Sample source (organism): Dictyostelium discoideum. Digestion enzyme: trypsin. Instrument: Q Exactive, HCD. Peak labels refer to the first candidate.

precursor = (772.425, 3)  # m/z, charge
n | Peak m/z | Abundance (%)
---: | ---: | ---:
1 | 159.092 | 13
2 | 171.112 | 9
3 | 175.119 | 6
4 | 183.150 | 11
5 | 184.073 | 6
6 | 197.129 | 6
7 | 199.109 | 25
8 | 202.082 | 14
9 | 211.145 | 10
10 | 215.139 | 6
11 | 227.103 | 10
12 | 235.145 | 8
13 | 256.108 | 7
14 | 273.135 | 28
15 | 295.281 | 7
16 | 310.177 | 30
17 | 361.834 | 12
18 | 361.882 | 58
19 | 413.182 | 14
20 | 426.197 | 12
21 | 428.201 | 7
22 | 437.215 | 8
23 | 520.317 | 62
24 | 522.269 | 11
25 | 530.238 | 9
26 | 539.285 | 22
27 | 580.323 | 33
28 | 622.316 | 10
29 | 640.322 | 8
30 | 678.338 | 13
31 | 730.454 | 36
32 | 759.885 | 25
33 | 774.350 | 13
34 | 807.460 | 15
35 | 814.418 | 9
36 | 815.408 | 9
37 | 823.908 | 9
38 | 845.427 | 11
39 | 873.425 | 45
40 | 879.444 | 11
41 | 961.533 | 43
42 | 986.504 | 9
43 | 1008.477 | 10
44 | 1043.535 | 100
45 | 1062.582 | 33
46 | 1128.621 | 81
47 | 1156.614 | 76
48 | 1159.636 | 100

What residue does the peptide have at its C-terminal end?
That is lysine (K).

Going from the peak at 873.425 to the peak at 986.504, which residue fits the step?
Difference 113.079, in line with leucine or isoleucine (L/I) (residue mass 113.084).

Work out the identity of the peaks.
310.177 [y2 +YK], 520.317 [y4 +PI], 730.454 [y6 +PL], 961.533 [y9 +GSS], 1062.582 [y10 +T], 1159.636 [y11 +P], 580.323 [y11^2], 530.238 [b5], 774.350 [b7 +PF], 873.425 [b8 +V], 437.215 [b8^2], 986.504 [b9 +I], 1043.535 [b10 +G], 522.269 [b10^2], 1156.614 [b11 +L], 428.201 [b8-18^2], 845.427 [a8], 1128.621 [a11], 171.112 [int IG], 183.150 [int LP-28], 199.109 [int PT], 211.145 [int LP]

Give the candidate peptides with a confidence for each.
- SGDNRPFVIGLPTGSSPLPIYK	99%

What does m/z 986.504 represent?
Ion: b9. m/z: 986.504. Corresponds to the first 9 residues (SGDNRPFVI), charge 1+.

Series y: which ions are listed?
y2, y4, y6, y9, y10 and y11.